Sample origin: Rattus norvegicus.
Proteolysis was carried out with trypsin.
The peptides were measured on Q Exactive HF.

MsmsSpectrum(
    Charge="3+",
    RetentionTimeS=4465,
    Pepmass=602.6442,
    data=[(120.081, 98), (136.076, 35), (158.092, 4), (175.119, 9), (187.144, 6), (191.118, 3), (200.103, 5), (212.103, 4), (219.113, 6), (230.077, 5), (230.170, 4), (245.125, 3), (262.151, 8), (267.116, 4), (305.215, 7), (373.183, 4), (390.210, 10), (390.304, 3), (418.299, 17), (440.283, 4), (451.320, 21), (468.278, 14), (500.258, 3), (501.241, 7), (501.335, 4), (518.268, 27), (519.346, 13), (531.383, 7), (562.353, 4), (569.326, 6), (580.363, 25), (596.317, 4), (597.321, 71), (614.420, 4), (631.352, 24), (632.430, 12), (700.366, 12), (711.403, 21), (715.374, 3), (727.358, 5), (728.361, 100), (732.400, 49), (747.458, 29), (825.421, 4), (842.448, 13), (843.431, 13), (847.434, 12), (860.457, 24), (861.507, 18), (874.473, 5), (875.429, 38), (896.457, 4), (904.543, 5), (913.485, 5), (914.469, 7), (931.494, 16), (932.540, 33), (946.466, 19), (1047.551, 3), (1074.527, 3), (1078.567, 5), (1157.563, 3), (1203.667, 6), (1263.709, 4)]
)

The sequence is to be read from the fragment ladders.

A precursor at m/z 602.6442 with charge 3+ means a neutral mass of 1804.911 Da.

y ladder from the C-terminus, baseline water + proton = 19.018:
y1 175.119: +156.101 = R
y2 262.151: +87.032 = S
y3 390.210: +128.059 = Q
y4 518.268: +128.058 = Q
y5 631.352: +113.084 = L/I
y6 732.400: +101.048 = T
y7 860.457: +128.057 = Q
y8 931.494: +71.037 = A
y9 1078.567: +147.073 = F
From the final y ion to the full peptide (MH+): 727.35 = an unread stretch

Take a proton (1.007) as the start and read the b series from the N-terminus:
b1 468.278: +467.271 = Y with the terminal +304.21
b2 597.321: +129.043 = E
b3 728.361: +131.040 = M
b4 875.429: +147.068 = F
b5 946.466: +71.037 = A
b6 1074.527: +128.061 = Q

Peptide match [TMTpro]-YEMFAQTLQQSR; calc. mass 1804.910 Da. Telling L from I takes more than these masses.

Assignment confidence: high
Identified fragments: immonium F 120.081, immonium Y 136.076, y1-NH3+ 158.092, y1+ 175.119, int(FA-CO) 191.118, int(AQ) 200.103, int(FA) 219.113, y2-NH3+ 245.125, y2+ 262.151, whole tag 305.215, y3-NH3+ 373.183, y3+ 390.210, a1+ 440.283, b1+ 468.278, y4-H2O+ 500.258, y4-NH3+ 501.241, y4+ 518.268, a2+ 569.326, b2+ 597.321, y5+ 631.352, a3+ 700.366, y6-NH3+ 715.374, b3+ 728.361, y6+ 732.400, y7-H2O+ 842.448, y7-NH3+ 843.431, a4+ 847.434, y7+ 860.457, b4+ 875.429, y8-H2O+ 913.485, y8-NH3+ 914.469, y8+ 931.494, b5+ 946.466, b6+ 1074.527, y9+ 1078.567, b7-H2O+ 1157.563